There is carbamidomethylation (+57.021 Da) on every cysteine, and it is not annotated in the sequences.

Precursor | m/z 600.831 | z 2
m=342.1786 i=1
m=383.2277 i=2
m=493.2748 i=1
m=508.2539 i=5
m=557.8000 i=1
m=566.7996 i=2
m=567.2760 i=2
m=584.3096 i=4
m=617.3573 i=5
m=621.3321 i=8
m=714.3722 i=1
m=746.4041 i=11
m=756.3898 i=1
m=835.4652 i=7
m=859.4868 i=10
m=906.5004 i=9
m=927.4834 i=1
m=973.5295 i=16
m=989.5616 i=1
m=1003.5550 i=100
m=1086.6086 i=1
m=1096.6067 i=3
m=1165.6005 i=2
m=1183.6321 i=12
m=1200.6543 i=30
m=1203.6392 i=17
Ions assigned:
m/z 617.36: y4
m/z 746.40: y5 +E
m/z 859.49: y6 +L
m/z 973.53: y7 +N
m/z 1086.61: y8 +L
m/z 342.18: b3 +NLN
m/z 584.31: b5 +LE
m/z 927.48: b7 +EK(+86.04)
m/z 567.28: b5-NH3
m/z 1200.65: precursor
Sequence: NLNLEEK(+86.04)VR (85%)
Modified residues: hydroxyisobutyrylation on K7 | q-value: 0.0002 | Protein match: Dynactin subunit 1 (Dctn1, O08788) | Taxon: Mus musculus | Precursor neutral mass: 1199.647 Da

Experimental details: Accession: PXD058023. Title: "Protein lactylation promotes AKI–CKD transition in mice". Sample origin: Mus musculus. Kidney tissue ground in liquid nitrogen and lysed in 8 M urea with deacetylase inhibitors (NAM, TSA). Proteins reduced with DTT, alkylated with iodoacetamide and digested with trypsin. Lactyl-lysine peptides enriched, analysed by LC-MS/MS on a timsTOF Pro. Sample conditions: material: kidney. The proteins had been digested by trypsin. Mass spectrometer used: timsTOF Pro. Where isotope peaks gave a fragment's charge, it was converted to its singly charged m/z.